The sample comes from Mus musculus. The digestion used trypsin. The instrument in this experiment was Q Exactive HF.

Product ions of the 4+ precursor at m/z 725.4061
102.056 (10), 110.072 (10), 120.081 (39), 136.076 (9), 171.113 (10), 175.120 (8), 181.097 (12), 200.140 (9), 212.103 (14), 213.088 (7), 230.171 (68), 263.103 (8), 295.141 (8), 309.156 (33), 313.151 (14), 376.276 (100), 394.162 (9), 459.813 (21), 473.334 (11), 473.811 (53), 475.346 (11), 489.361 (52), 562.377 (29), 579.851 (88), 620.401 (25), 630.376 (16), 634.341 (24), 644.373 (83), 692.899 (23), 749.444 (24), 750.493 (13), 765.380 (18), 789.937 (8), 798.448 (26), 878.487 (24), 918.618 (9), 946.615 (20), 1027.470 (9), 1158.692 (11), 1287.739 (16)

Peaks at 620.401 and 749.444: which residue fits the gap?
The gap amounts to 129.043; the matching residue is glutamate (E) at residue mass 129.043.

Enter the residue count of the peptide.
19 residues in total.

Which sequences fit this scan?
{"[+229.1629]-YK[+229.1629]PVPDEPPNPTNIEEMLK[+229.1629]": "99%"}

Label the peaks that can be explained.
immonium E = 102.056 | immonium Y = 136.076 | int PN = 212.103 | int PD = 213.088 | tag ion = 230.171 | int NPT-H2O = 295.141 | int PPN = 309.156 | int NPT = 313.151 | y1 = 376.276 | b4++ = 473.811 | y2 = 489.361 | b6++ = 579.851 | y3 = 620.401 | b7++ = 644.373 | b8++ = 692.899 | y4 = 749.444 | b2 = 750.493 | b10-NH3++ = 789.937 | b10++ = 798.448 | y5 = 878.487 | a4 = 918.618 | b4 = 946.615 | b6 = 1158.692 | b7 = 1287.739

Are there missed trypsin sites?
Zero.

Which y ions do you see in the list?
y1, y2, y3, y4 and y5.

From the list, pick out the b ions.
b2, b4, b6, b7, b8 and b10.

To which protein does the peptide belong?
Tropomodulin-4 (Tmod4, Q9JLH8), residues 170 to 188.